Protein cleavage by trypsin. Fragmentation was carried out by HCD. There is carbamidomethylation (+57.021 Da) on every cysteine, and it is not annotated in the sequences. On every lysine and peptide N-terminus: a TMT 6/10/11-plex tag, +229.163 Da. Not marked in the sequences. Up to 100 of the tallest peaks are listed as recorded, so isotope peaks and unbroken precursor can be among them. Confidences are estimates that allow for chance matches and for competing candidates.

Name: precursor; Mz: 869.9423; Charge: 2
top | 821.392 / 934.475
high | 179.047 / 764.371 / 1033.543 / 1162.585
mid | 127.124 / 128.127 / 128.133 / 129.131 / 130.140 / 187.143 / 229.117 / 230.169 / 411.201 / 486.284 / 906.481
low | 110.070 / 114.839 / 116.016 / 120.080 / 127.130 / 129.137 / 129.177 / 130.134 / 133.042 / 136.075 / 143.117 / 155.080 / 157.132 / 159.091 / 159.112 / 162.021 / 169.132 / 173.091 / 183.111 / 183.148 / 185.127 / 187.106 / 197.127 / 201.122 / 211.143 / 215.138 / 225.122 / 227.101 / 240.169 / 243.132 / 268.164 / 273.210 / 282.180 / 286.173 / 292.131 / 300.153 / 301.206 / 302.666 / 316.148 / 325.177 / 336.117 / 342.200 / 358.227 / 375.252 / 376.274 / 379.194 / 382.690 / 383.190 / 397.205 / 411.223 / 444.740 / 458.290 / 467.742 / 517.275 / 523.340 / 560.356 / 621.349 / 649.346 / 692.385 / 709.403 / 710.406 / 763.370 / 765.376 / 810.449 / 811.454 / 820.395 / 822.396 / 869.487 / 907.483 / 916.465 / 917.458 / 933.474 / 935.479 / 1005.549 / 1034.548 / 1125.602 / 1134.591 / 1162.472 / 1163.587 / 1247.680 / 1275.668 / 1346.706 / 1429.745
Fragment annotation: 127.12 tag reporter, 127.13 tag reporter, 128.13 tag reporter, 128.13 tag reporter, 129.13 tag reporter, 129.14 tag reporter, 130.13 tag reporter, 130.14 tag reporter, 133.04 C(cam) immonium, 136.08 Y immonium, 155.08 AT-H2O internal, 157.13 LA-CO internal, 173.09 AT internal, 179.05 y1, 185.13 LA internal, 187.14 TI-CO internal, 197.13 TI-H2O internal, 201.12 VE-CO internal, 215.14 TI internal, 225.12 EL-H2O internal, 229.12 VE internal, 230.17 whole tag, 243.13 EL internal, 268.16 LAT-H2O internal, 273.21 a1, 286.17 LAT internal, 292.13 y2, 301.21 b1, 336.12 YDG internal, 342.20 LVE internal, 358.23 b2, 458.29 a3, 486.28 b3, 621.35 a4, 649.35 b4, 764.37 b5, 765.38 b5 isotope, 821.39 b6, 822.40 b6 isotope, 906.48 a7, 907.48 a7 isotope, 916.47 b7-H2O, 934.48 b7, 935.48 b7 isotope, 1005.55 a8, 1033.54 b8, 1034.55 b8 isotope, 1134.59 a9, 1162.59 b9, 1163.59 b9 isotope, 1247.68 a10, 1275.67 b10, 1346.71 b11, 1429.75 b12-H2O
Ranking:
- AGQYDGLVELATIC	99%
Mods: only the fixed ones
Error: -6.3 ppm
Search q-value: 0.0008
Neutral mass: 1737.870 Da
Cleavage: one end was not made by the enzyme